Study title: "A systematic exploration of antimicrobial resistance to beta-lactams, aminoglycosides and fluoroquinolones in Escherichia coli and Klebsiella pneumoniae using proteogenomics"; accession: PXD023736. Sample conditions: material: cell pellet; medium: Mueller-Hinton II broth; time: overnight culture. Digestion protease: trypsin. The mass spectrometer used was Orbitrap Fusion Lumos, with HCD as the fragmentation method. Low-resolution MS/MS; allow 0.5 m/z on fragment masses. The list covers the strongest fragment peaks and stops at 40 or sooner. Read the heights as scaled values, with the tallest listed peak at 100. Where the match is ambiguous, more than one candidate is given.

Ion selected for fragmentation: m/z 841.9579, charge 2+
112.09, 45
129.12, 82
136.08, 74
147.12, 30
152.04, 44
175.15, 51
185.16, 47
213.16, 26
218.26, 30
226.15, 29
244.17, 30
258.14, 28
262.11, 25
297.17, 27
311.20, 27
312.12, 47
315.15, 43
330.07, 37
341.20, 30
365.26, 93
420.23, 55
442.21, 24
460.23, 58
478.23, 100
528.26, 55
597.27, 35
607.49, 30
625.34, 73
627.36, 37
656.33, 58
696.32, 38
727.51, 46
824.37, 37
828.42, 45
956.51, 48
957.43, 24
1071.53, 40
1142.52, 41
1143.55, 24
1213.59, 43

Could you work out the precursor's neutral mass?
In daltons, 1681.901, from (m/z − 1.00728) × 2.

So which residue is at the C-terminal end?
R, that is, arginine.

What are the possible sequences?
VLQEAADKSNPLIER
Match probability: 0.99
Lower-ranked matches: n/a

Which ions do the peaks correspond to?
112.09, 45 [none]
129.12, 82 [none]
136.08, 74 [none]
147.12, 30 [none]
152.04, 44 [none]
175.15, 51 [y1]
185.16, 47 [a2]
213.16, 26 [b2]
218.26, 30 [none]
226.15, 29 [none]
244.17, 30 [none]
258.14, 28 [none]
262.11, 25 [none]
297.17, 27 [none]
311.20, 27 [none]
312.12, 47 [none]
315.15, 43 [none]
330.07, 37 [none]
341.20, 30 [b3]
365.26, 93 [none]
420.23, 55 [none]
442.21, 24 [a4]
460.23, 58 [none]
478.23, 100 [none]
528.26, 55 [none]
597.27, 35 [none]
607.49, 30 [y11^2+]
625.34, 73 [none]
627.36, 37 [y5]
656.33, 58 [none]
696.32, 38 [none]
727.51, 46 [none]
824.37, 37 [none]
828.42, 45 [y7]
956.51, 48 [y8]
957.43, 24 [y8 13C]
1071.53, 40 [y9]
1142.52, 41 [y10]
1143.55, 24 [y10 13C]
1213.59, 43 [y11]